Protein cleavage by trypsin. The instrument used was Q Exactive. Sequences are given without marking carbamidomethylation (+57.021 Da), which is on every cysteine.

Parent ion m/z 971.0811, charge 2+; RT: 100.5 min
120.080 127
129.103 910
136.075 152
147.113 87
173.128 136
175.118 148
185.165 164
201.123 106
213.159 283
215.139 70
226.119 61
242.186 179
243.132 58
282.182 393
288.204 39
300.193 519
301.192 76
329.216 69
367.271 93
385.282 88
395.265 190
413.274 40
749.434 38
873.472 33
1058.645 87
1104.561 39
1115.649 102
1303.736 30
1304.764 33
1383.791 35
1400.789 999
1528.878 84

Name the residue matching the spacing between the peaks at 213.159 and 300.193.
The residue matching the gap of 87.034 is serine (S), residue mass 87.032.

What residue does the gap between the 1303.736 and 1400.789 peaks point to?
For a gap of 97.053, the match is proline (P), with residue mass 97.053.

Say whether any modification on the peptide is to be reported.
Negative.

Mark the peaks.
y1 175.118, y7 749.434, y10 1058.645, y11 1115.649, y13 1303.736, y14 1400.789, y15 1528.878, b2 213.159, b3 300.193, b4 413.274, b3-H2O 282.182, b4-H2O 395.265, a2 185.165, a4 385.282, SL-CO internal 173.128, SL internal 201.123, LT internal 215.139, LK internal 242.186, SLK internal 329.216, imm(F) 120.080

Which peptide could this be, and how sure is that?
1. LVSLKPTSGPVLTVGLFGR | 0.99

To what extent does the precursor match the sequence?
Compared with the calculated m/z (971.0802), the error amounts to +0.9 ppm.

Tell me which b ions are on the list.
b2, b3 and b4.

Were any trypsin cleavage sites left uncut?
No missed sites.